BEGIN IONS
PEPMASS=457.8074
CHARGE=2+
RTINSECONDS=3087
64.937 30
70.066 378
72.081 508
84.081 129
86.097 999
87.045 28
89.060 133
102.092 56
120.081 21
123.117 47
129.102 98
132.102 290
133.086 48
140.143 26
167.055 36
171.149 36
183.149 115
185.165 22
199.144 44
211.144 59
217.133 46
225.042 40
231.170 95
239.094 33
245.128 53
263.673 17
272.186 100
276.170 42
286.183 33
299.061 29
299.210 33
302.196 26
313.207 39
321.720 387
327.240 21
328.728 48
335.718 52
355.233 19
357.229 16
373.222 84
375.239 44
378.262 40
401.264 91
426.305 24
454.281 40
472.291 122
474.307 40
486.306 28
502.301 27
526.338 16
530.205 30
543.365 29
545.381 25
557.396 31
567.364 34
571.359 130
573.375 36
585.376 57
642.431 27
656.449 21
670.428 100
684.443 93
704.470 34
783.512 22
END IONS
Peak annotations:
70.07: P immonium
72.08: V immonium
84.08: K-NH3 immonium
86.10: L/I immonium
120.08: F immonium
132.10: y1
171.15: int(VV-CO)
183.15: a2
199.14: int(VV)
211.14: b2
217.13: int(PF-CO)
231.17: y2
245.13: int(PF)
276.17: int(FK)
327.24: int(KVV)
373.22: int(PFK)
375.24: int(FKV)
401.26: y7 2+
426.31: int(KVVV)
472.29: int(PFKV)
474.31: int(FKVV)
486.31: b4
557.40: y5
567.36: b5-H2O
571.36: int(PFKVV)
585.38: b5
656.45: a6
670.43: int(PFKVVV)
684.44: b6
704.47: y6
783.51: b7
Peptide: LPFKVVVI
Estimated confidence: confident
Other candidates: nothing close
Modifications: none
Chemical formula: C47H79N9O9
Precursor error: +0.2 ppm
Intensity explained: 69%
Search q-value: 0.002
From protein: Platelet-derived growth factor receptor beta (PDGFRB, P09619)
Position in protein: 528-535
Species: Homo sapiens

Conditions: The sample originates from Homo sapiens. Recorded for this sample: material: kidney tumour tissue; clinical group: renal cell carcinoma; extract: HLA class I immunopeptides (W6/32 immunoprecipitation); fraction: 8. Note that the peptides were measured with no protease digestion. Tandem mass spectra were obtained on Q Exactive HF.